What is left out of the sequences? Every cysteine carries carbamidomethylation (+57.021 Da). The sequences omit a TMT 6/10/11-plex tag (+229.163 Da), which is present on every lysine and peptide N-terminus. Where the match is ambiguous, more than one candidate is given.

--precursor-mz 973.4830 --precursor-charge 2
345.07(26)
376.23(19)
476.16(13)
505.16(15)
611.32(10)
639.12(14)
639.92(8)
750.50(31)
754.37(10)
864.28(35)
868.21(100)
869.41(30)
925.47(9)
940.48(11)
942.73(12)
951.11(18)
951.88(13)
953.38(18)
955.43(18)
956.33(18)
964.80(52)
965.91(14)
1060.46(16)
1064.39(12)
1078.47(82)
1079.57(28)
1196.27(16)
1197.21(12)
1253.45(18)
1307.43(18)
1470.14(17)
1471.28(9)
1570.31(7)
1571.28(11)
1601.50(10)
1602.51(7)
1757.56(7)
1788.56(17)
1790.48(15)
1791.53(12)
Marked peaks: 376.23 = y1, 505.16 = y2, 750.50 = y5, 864.28 = y6, 1078.47 = y8, 1307.43 = y10, 1601.50 = y12, 345.07 = b1, 476.16 = b2, 639.12 = b3, 868.21 = b5, 1196.27 = b8, 1253.45 = b9, 1570.31 = b12, 1060.46 = y8-H2O, 951.11 = b6-H2O, 1064.39 = b7-H2O, 611.32 = a3, 964.80 = prec-H2O²⁺, 1079.57 = y8 M+1, 1197.21 = b8 M+1, 1602.51 = y12 M+1
Leading candidate: DMYNDTLNGSTEK (confident)
Modifications: only the fixed ones | Chemical formula: C76[13C]8H134N18[15N]2O30S | Intensity explained: 69% | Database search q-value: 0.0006 | Precursor neutral mass: 1944.951 Da | Order taken from the database: N4-D5, T6-L7, S10-T11

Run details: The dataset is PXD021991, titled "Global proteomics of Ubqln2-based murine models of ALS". The study covers Homo sapiens and Mus musculus. The protease used was trypsin. Fragmentation type: CID. MS2 resolution: low (0.5 m/z tolerance).